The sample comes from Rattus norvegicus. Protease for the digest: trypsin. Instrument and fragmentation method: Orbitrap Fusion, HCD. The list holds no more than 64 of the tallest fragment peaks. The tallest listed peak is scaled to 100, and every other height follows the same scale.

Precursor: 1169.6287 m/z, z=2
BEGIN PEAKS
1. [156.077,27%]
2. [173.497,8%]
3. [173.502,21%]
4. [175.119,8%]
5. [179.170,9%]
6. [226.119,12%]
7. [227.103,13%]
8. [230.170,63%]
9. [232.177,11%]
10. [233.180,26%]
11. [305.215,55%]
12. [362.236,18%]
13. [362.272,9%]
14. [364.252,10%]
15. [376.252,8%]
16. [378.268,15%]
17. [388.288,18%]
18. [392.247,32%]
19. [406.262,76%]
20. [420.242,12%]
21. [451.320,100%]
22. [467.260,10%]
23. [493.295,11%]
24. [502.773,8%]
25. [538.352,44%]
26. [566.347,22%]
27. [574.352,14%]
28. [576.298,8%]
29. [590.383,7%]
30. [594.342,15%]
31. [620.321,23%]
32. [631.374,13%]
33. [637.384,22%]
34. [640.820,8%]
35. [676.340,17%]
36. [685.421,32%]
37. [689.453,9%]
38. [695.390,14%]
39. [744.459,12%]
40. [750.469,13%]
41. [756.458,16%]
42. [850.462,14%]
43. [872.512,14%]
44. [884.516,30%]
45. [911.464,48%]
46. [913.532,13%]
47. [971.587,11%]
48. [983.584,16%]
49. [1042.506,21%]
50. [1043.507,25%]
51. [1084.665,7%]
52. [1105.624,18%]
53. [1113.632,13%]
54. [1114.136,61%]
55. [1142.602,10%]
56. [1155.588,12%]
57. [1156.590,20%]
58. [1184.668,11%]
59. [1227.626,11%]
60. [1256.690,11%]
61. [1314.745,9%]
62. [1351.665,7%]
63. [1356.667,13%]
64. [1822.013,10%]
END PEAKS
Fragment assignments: y1 (451.32); y2 (538.35); y3 (685.42); y4 (756.46); y6 (884.52); y7 (983.58); b1 (392.25); b2 (493.30); b3 (594.34); b4 (695.39); b6 (911.46); b7 (1042.51); b8 (1155.59); a1 (364.25); a3 (566.35); cleaved tag (305.22); b7 isotope (1043.51)
Ranked matches:
1. (tmtpro)-STTTTDMIAEVGAAFSK(tmtpro) (confident)
Modified residues: a TMTpro tag on the N-terminus and a TMTpro tag on K17; Theoretical neutral mass: 2337.2383 Da; Precursor error: +1.9 ppm; Matched intensity: 39%; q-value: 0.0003; Order not fixed by the main ion series: T5-D6, A9-E10, G12-A13